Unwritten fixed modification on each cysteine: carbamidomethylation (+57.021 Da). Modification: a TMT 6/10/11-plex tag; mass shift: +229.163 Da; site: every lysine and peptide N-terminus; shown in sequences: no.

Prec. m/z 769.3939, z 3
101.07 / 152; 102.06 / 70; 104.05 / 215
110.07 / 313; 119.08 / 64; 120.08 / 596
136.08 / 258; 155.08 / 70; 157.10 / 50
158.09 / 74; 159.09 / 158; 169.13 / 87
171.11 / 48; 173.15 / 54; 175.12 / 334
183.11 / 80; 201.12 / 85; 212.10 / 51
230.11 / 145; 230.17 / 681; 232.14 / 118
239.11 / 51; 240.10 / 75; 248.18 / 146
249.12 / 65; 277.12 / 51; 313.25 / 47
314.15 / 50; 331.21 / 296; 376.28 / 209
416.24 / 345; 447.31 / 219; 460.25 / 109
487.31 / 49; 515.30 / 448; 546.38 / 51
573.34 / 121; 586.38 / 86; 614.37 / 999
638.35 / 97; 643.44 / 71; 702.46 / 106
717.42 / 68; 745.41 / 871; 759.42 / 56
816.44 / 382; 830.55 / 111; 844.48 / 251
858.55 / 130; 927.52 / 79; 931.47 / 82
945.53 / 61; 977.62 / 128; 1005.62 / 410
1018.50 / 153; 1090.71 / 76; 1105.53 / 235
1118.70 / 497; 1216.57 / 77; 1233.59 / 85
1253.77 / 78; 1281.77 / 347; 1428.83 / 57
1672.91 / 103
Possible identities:
1. ADVVMVTQQSSDGWLEGVR (99%)
Modifications: only the fixed ones
Monoisotopic mass: 2305.1575 Da
Error: +1.0 ppm
Matched intensity: 59%
Protein: Rho guanine nucleotide exchange factor 5 (ARHGEF5, Q12774)
Location: 1534-1552
Neutral mass: 2305.160 Da
Fragment assignments: 101.07 is Imm-Q, 102.06 is Imm-E, 104.05 is Imm-M, 157.10 is int. GV, 158.09 is y(1)-NH3, 159.09 is Imm-W, 175.12 is y(1), 183.11 is int. VT-H2O, 201.12 is int. VT, 212.10 is int. TQ-H2O, 230.11 is int. TQ, 230.17 is intact tag, 331.21 is y(3), 416.24 is b(2), 460.25 is y(4), 487.31 is a(3), 515.30 is b(3), 573.34 is y(5), 586.38 is a(4), 614.37 is b(4), 717.42 is a(5), 745.41 is b(5), 759.42 is y(6), 816.44 is y(7), 844.48 is b(6), 927.52 is b(7)-H2O, 931.47 is y(8), 945.53 is b(7), 1018.50 is y(9), 1105.53 is y(10), 1216.57 is y(11)-NH3, 1233.59 is y(11)

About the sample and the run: Derived from Homo sapiens. The sample: strain: iPSC line with NKX2-1 GFP and SFTPC tdTomato reporters; material: iPSC-derived alveolar epithelial type 2 cells; genotype: doxycycline-inducible KRAS G12D in AAVS1; extract: whole proteome; tmt mix: doxycycline vs vehicle. The peptides come from proteins digested with trypsin. The mass spectrometer was Q Exactive HF-X. Multiply charged fragments may be listed at their singly charged m/z, since the data were charge-deconvoluted.